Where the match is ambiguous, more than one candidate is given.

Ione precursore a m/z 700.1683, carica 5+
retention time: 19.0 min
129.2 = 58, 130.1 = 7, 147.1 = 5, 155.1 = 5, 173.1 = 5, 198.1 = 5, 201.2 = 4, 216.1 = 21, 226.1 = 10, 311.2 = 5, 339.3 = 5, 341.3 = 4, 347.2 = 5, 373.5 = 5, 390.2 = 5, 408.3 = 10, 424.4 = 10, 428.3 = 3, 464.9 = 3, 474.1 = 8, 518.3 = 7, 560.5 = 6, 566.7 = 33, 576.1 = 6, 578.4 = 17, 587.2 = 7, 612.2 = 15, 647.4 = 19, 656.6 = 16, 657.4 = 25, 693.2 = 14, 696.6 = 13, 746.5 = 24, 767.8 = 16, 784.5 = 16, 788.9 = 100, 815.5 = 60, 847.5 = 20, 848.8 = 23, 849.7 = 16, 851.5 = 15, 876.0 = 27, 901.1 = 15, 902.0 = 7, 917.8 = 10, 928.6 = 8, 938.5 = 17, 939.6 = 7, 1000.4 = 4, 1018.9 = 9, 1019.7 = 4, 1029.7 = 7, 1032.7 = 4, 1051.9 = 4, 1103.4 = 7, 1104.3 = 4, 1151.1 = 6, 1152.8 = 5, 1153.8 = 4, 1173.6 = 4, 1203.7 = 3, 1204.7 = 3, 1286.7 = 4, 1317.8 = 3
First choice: MSKPGAISTPVKHVDDHPPKAVEEVTVEKNEK (confidence 0.99)
Error: +0.6 ppm
Residues the ladder does not order: M1-K3, G5-I7, S8-T9, P10-K12, H13-V14, P18-E24, N30-E31
Explained peaks:
129.2 = 58 <y(1)-H2O>, 130.1 = 7 <unknown>, 147.1 = 5 <y(1)>, 155.1 = 5 <unknown>, 173.1 = 5 <unknown>, 198.1 = 5 <unknown>, 201.2 = 4 <b(2)-H2O>, 216.1 = 21 <unknown>, 226.1 = 10 <unknown>, 311.2 = 5 <unknown>, 339.3 = 5 <unknown>, 341.3 = 4 <unknown>, 347.2 = 5 <b(3)>, 373.5 = 5 <unknown>, 390.2 = 5 <y(3)>, 408.3 = 10 <unknown>, 424.4 = 10 <y(7) 2+>, 428.3 = 3 <unknown>, 464.9 = 3 <unknown>, 474.1 = 8 <unknown>, 518.3 = 7 <y(4)>, 560.5 = 6 <unknown>, 566.7 = 33 <unknown>, 576.1 = 6 <unknown>, 578.4 = 17 <unknown>, 587.2 = 7 <unknown>, 612.2 = 15 <y(16) 3+>, 647.4 = 19 <y(5)>, 656.6 = 16 <unknown>, 657.4 = 25 <a(7)>, 693.2 = 14 <unknown>, 696.6 = 13 <precursor-H2O 5+>, 746.5 = 24 <y(6)>, 767.8 = 16 <y(20) 3+>, 784.5 = 16 <unknown>, 788.9 = 100 <unknown>, 815.5 = 60 <unknown>, 847.5 = 20 <y(7)>, 848.8 = 23 <unknown>, 849.7 = 16 <unknown>, 851.5 = 15 <b(24) 3+>, 876.0 = 27 <y(23) 3+>, 901.1 = 15 <b(17) 2+>, 902.0 = 7 <unknown>, 917.8 = 10 <y(16) 2+>, 928.6 = 8 <y(8)-H2O>, 938.5 = 17 <y(25) 3+>, 939.6 = 7 <unknown>, 1000.4 = 4 <unknown>, 1018.9 = 9 <y(28) 3+>, 1019.7 = 4 <unknown>, 1029.7 = 7 <unknown>, 1032.7 = 4 <y(18) 2+>, 1051.9 = 4 <unknown>, 1103.4 = 7 <unknown>, 1104.3 = 4 <unknown>, 1151.1 = 6 <unknown>, 1152.8 = 5 <unknown>, 1153.8 = 4 <unknown>, 1173.6 = 4 <unknown>, 1203.7 = 3 <unknown>, 1204.7 = 3 <unknown>, 1286.7 = 4 <y(11)-NH3>, 1317.8 = 3 <b(13)-NH3>

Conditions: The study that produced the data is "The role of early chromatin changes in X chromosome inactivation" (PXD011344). The specimen is from Mus musculus. Conditions of this sample: strain: TX1072 female embryonic stem cell line or derived clone; material: embryonic stem cell nuclear extract; extract: anti-FLAG immunoprecipitation, on-bead digest. Proteolytic enzyme: trypsin. The fragmentation method was HCD, and the measurements were made on Orbitrap Fusion. Fragments were measured at unit resolution, so match them within 0.5 m/z.